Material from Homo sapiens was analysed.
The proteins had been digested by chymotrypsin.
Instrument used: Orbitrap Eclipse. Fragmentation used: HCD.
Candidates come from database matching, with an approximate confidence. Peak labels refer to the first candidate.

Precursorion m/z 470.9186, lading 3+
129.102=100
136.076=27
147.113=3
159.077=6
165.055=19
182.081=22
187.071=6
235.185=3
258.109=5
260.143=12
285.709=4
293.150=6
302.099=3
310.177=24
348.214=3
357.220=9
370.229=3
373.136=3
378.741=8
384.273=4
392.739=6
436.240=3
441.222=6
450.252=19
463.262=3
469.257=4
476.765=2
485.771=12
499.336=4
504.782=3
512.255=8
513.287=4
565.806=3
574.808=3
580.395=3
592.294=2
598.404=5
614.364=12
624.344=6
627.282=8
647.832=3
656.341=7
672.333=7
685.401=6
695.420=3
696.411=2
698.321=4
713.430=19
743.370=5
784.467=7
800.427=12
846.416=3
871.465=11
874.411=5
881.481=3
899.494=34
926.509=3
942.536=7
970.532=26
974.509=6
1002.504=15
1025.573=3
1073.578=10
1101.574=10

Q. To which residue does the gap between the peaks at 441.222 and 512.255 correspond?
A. The two peaks differ by 71.033; this matches alanine (A), residue mass 71.037.

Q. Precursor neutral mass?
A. Subtract 1.00728 from the m/z and multiply the result by 3: 1409.734 Da.

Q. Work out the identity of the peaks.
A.
182.081  y(1) +Y
310.177  y(2) +K
441.222  y(3) +M
512.255  y(4) +A
627.282  y(5) +D
698.321  y(6) +A
592.294  y(10)++
656.341  y(11)++ +K
384.273  b(3) +VKR
598.404  b(5) +LT
713.430  b(6) +D
357.220  b(6)++
784.467  b(7) +A
392.739  b(7)++
899.494  b(8) +D
450.252  b(8)++
970.532  b(9) +A
485.771  b(9)++
1101.574  b(10) +M
293.150  y(2)-NH3
647.832  y(11)-NH3++
580.395  b(5)-H2O
695.420  b(6)-H2O
696.411  b(6)-NH3
348.214  b(6)-H2O++
881.481  b(8)-H2O
476.765  b(9)-H2O++
942.536  a(9)
1073.578  a(10)
159.077  internal DA-CO
187.071  internal DA
258.109  internal ADA
260.143  internal MK
302.099  internal DAD
373.136  internal DADA
499.336  internal KRLT
136.076  imm Y

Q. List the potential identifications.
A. VKRLTDADAMKY
Probability: 0.99
Lower-ranked matches: none in contention

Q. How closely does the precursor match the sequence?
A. The calculated m/z comes out at 470.9185, for an error of +0.2 ppm.

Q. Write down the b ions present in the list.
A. b3, b5, b6, b7, b8, b9 and b10.

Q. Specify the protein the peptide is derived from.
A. ATP synthase F(1) complex subunit alpha, mitochondrial (ATP5F1A, P25705), residues 260 to 271.